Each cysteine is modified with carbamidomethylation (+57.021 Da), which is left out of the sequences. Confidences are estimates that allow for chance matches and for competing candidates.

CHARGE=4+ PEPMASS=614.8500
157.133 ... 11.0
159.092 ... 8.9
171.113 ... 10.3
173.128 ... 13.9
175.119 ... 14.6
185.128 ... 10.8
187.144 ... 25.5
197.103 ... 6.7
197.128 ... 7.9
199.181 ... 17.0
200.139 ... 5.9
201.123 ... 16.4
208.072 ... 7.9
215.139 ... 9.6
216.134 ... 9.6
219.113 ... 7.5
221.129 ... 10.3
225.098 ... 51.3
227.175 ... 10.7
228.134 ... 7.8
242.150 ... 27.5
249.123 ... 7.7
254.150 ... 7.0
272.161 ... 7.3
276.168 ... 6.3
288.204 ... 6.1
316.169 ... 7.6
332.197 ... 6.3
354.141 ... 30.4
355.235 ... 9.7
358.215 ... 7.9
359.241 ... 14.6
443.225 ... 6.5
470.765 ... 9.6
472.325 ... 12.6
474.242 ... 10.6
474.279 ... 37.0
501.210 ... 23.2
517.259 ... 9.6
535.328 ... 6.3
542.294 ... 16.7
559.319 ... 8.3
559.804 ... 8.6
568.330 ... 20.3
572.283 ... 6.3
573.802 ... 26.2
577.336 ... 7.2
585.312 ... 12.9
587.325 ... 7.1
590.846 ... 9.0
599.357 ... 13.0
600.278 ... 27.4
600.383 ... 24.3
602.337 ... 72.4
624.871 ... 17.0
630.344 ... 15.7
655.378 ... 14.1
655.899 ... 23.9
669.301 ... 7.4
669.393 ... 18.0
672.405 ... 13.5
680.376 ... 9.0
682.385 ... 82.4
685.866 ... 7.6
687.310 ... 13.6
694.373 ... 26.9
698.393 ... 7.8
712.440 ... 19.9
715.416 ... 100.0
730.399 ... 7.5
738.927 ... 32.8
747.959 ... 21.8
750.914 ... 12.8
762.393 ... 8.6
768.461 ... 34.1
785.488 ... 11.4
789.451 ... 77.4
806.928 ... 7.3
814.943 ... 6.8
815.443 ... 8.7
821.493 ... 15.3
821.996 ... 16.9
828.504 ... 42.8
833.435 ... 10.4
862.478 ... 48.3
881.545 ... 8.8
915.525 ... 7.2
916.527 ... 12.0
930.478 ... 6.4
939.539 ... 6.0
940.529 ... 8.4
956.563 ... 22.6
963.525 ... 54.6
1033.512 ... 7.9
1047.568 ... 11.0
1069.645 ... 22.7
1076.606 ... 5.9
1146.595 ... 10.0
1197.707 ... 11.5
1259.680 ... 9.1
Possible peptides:
#1 SHEFVSKFAIIQLQLLQGNRK (very high, 99%)
Modifications: none | Formula: C112H182N32O30 | Calculated monoisotopic mass: 2455.3700 Da | Mass error: +0.4 ppm | Explained intensity: 52% | Backbone bonds with an ion: 16 of 20 | Source protein: Signal recognition particle subunit SRP72 (Srp72, Q5BHY9) | Position in protein: 364-384 | Species: Drosophila melanogaster | Residues the ladder does not order: S1-H2, G18-K21
Assigned peaks:
mz,ion
715.416,y6
602.337,y5
225.098,b2
862.478,b15-H2O++
828.504,y7
474.279,y4
354.141,b3
242.150,int. IQ
600.278,b5
694.373,b12++
573.802,b10++
655.899,y11++
501.210,b4
1069.645,y9
956.563,y8
747.959,y13++
712.440,y12++
821.996,y14++ iso1
630.344,b11++
821.493,y14++
687.310,b6
599.357,y10++
585.312,y5-NH3
750.914,b13++
1197.707,y10
157.133,int. AI-CO
185.128,int. AI
1146.595,b10
355.235,int. IIQ
216.134,int. SK
517.259,b9++
1259.680,b11
590.846,y10-NH3++
815.443,b14++ iso1
358.215,y6++
1033.512,b9
698.393,y6-NH3
219.113,int. FA
669.301,b6-H2O
814.943,b14++
197.103,a2
332.197,int. FAI
572.283,a5
535.328,y9++
939.539,y8-NH3
Another precursor seems to contribute: ILKAGGEVLTFDQLALR [z=3] - y1 175.119, b2 227.175, y2 288.204, y3 359.241, y4 472.325, y5 600.383, b7 669.393, b8 768.461, b9 881.545, y8 963.525, y9 1076.606

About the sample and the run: The sample was prepared from Drosophila melanogaster. Conditions of this sample: material: ovary; genotype: transgenic Zucchini-TurboID; treatment: bait: Zucchini-TurboID; extract: streptavidin-enriched biotinylated peptides. The enzyme used for digestion was trypsin. Data were collected with HCD fragmentation on Orbitrap Eclipse.